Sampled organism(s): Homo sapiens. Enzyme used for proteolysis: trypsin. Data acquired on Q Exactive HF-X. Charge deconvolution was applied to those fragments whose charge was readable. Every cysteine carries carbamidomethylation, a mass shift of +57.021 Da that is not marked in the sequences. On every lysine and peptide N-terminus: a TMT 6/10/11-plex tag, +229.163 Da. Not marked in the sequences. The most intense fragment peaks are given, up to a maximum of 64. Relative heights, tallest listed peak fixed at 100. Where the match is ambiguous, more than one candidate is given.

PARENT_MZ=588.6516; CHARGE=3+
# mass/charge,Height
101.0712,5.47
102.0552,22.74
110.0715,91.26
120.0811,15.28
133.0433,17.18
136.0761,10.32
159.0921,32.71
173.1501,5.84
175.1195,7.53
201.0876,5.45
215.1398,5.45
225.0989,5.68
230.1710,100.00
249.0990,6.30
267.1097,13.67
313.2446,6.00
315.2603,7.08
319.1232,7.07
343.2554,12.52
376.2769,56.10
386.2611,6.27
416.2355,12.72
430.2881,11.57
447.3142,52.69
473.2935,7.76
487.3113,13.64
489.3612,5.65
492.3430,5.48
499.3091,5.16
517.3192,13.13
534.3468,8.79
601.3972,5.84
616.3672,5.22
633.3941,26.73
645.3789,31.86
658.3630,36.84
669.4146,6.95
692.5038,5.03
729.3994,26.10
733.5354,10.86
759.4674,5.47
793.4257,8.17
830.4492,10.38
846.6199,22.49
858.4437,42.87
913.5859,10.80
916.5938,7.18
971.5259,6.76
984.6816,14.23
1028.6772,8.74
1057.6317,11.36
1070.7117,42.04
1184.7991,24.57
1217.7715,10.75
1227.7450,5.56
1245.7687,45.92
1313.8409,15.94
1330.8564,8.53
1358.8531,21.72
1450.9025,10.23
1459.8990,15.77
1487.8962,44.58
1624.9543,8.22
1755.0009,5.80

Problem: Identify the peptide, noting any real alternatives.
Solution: GEIEAELCWAK (confident)

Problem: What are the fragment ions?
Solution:
m/z 102.0552: E immonium
m/z 133.0433: C(cam) immonium
m/z 159.0921: W immonium
m/z 230.1710: tag ion
m/z 376.2769: y1+
m/z 416.2355: b2+
m/z 430.2881: y2-NH3+
m/z 447.3142: y2+
m/z 616.3672: y3-NH3+
m/z 633.3941: y3+
m/z 658.3630: b4+
m/z 729.3994: b5+
m/z 793.4257: y4+
m/z 830.4492: a6+
m/z 858.4437: b6+
m/z 971.5259: b7+

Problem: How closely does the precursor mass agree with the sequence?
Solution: We calculate m/z 588.6516, so the error is 0.0 ppm.